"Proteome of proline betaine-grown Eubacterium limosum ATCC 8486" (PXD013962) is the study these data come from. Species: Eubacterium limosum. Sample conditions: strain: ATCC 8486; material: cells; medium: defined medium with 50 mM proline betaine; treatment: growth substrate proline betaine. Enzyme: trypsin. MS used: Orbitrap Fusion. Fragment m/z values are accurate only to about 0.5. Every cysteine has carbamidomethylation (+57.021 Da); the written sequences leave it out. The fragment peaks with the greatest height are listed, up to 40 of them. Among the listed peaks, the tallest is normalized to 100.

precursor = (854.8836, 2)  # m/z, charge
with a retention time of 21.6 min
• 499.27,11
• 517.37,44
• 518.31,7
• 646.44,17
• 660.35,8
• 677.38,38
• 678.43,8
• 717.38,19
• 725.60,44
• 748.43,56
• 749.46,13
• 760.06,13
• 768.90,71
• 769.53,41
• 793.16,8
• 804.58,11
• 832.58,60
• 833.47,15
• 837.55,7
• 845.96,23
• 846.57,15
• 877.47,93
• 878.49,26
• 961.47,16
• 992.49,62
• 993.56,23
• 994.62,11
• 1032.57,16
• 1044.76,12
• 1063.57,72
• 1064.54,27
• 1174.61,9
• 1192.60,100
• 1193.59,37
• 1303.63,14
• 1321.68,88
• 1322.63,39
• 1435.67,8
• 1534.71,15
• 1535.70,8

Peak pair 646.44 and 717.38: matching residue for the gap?
Here the gap is 70.94, a match for alanine (A) with its residue mass of 71.04.

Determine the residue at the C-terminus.
R, that is, arginine.

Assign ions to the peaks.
{"499.27": "b5-H2O or y4-H2O", "517.37": "y4 or b5", "646.44": "b6", "660.35": "y5-NH3", "677.38": "y5", "678.43": "y5 13C", "717.38": "b7", "725.60": "y12++", "748.43": "y6", "749.46": "y6 13C", "760.06": "y13-H2O++", "768.90": "y13++", "804.58": "y14++", "832.58": "b8", "833.47": "b8 13C", "845.96": "precursor-H2O++", "877.47": "y7", "878.49": "y7 13C", "961.47": "b9", "992.49": "y8", "993.56": "y8 13C", "1032.57": "b10", "1063.57": "y9", "1064.54": "y9 13C", "1174.61": "y10-H2O or b11-H2O", "1192.60": "y10", "1193.59": "y10 13C", "1303.63": "y11-H2O", "1321.68": "y11", "1322.63": "y11 13C", "1435.67": "b13", "1534.71": "b14", "1535.70": "b14 13C"}

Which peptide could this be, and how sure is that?
TASKEEADEACGWVR
Estimated probability: 99%

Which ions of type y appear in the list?
y5, y6, y7, y8, y9, y10, y11, y12, y13 and y14.

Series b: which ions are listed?
b6, b7, b8, b9, b10, b13 and b14.